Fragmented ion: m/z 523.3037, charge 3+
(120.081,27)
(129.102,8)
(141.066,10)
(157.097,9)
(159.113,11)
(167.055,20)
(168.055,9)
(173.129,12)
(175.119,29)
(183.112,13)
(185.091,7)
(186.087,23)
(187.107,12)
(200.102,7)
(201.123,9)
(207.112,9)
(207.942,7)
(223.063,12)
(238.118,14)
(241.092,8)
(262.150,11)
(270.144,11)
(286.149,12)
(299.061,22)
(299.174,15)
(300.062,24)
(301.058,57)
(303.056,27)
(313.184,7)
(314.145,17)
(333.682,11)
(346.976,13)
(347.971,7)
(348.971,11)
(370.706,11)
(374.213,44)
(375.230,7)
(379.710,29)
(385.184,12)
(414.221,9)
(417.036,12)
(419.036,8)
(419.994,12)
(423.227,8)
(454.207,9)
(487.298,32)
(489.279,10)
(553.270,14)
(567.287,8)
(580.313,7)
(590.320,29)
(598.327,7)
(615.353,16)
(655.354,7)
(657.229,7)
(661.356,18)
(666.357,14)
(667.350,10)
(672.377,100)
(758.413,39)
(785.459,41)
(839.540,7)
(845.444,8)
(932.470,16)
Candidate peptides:
- ANQALVSVLGQIAQR [99%]
Modifications: none; Error: +3.2 ppm; Intensity explained: 35%; Backbone bonds with an ion: 9 of 14; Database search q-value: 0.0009
Labelled peaks: 175.12 (y1), 186.09 (b2), 286.15 (a3), 313.18 (internal QAL), 314.15 (b3), 374.21 (y3), 385.18 (b4), 487.30 (y4), 580.31 (b6-NH3), 598.33 (y5-NH3), 615.35 (y5), 655.35 (y6-NH3), 666.36 (b7-H2O), 672.38 (y6), 785.46 (y7)

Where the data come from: Proteolytic enzyme: trypsin. Mass spectrometer: Q Exactive. Fragmentation method: HCD.